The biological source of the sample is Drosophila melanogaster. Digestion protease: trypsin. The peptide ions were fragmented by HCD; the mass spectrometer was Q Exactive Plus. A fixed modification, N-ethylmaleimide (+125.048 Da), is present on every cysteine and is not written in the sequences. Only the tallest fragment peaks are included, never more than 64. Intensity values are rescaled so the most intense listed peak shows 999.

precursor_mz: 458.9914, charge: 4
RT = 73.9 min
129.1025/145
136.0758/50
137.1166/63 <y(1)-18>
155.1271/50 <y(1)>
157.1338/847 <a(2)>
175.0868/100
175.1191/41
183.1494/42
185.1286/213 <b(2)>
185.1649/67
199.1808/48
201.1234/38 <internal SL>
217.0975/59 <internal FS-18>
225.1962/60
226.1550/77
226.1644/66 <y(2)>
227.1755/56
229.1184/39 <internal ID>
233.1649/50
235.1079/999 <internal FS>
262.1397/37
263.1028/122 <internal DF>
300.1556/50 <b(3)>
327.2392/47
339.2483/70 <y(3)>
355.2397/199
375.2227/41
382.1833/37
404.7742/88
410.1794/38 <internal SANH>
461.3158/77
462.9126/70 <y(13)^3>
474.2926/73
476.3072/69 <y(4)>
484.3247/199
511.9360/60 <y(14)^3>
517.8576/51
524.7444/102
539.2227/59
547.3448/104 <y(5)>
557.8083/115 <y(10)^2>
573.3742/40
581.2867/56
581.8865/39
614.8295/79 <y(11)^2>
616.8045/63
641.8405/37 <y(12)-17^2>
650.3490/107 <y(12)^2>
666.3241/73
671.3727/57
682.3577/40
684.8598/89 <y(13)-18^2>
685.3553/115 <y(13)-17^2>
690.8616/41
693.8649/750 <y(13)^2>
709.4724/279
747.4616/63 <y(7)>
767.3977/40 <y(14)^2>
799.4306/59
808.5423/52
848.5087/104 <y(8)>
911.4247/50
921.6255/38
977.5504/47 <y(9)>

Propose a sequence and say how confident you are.
AIDFSANHETSLAHLAK[Label:13C(6)15N(2)] [0.99]

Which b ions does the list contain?
b2 and b3.

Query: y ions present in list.
y1, y2, y3, y4, y5, y7, y8, y9, y10, y11, y12, y13 and y14.